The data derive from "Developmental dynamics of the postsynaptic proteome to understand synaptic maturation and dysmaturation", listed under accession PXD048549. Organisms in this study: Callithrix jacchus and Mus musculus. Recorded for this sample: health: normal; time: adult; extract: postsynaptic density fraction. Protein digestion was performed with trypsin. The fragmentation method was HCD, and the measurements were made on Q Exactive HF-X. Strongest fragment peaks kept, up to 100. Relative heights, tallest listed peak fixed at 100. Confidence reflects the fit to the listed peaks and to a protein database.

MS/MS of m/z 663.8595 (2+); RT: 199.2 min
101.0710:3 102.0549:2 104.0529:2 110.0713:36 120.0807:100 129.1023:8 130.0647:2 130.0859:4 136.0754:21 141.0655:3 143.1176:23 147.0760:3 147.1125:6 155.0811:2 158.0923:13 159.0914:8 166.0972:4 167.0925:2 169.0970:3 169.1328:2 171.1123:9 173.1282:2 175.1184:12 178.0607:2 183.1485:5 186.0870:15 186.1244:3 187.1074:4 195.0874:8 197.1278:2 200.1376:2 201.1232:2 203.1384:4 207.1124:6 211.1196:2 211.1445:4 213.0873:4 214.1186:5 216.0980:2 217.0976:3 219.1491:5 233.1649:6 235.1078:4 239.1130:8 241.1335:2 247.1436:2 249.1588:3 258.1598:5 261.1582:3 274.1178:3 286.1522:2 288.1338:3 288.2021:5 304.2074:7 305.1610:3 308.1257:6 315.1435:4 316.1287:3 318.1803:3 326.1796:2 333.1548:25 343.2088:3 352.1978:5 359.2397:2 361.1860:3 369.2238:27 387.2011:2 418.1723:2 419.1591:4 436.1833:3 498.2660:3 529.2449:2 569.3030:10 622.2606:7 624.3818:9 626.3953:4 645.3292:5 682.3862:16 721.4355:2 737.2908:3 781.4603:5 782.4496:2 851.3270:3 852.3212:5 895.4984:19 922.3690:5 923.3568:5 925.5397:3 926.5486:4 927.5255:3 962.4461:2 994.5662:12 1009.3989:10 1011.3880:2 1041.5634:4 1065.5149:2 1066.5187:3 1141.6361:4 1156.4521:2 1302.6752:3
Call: NAFVNVLAEPPR
Estimated probability: 0.99
Mods: none
Calculated monoisotopic mass: 1325.7092 Da
Precursor mass error: -3.6 ppm
Intensity explained: 47%
Cleavages seen: 9 of 11
Precursor neutral mass: 1325.704 Da
Fragment matches: {"102.0549": "immonium E", "120.0807": "immonium F", "158.0923": "a2", "175.1184": "y1", "186.0870": "b2", "186.1244": "int. VN-28", "214.1186": "int. VN", "219.1491": "int. FV-28", "247.1436": "int. FV", "305.1610": "a3", "315.1435": "b3-18", "316.1287": "b3-17", "318.1803": "int. AFV", "333.1548": "b3", "352.1978": "y3-17", "361.1860": "int. FVN", "369.2238": "y3", "498.2660": "y4", "529.2449": "b5-17", "569.3030": "y5", "645.3292": "b6", "682.3862": "y6", "781.4603": "y7", "895.4984": "y8", "994.5662": "y9", "1141.6361": "y10"}